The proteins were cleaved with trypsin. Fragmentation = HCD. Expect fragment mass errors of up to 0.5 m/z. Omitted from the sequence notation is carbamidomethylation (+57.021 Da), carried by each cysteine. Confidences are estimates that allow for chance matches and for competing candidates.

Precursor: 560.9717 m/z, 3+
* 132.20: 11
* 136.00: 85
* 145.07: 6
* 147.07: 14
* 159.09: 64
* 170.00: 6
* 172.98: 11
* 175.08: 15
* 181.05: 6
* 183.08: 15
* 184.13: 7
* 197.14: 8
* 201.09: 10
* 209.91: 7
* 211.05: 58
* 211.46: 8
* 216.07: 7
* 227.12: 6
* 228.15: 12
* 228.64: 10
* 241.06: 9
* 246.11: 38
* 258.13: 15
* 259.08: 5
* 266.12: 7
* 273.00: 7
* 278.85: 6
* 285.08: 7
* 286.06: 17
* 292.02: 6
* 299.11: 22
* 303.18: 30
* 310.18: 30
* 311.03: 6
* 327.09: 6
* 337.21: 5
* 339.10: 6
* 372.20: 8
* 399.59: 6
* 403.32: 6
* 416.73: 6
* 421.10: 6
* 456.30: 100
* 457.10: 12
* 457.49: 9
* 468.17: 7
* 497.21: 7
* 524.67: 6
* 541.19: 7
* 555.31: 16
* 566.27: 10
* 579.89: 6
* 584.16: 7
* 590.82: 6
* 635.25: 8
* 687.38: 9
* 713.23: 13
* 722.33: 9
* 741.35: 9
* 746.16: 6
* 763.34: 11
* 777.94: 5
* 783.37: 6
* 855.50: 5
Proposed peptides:
1. YYKEELNWVPLVK, 99%
Modified residues: none; Matched intensity: 46%; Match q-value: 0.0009; Precursor neutral mass: 1679.893 Da; Residues whose order the peaks leave open: K3-E4, P10-L11
Peak identities:
immonium Y	136.00
y1	147.07
immonium W	159.09
y2-18 or b3^2	228.15
y2	246.11
a2	299.11
b2	327.09
y4	456.30
y4 isotope	457.10
y5	555.31
b4-18	566.27
b4	584.16
b5	713.23
y6	741.35
y7	855.50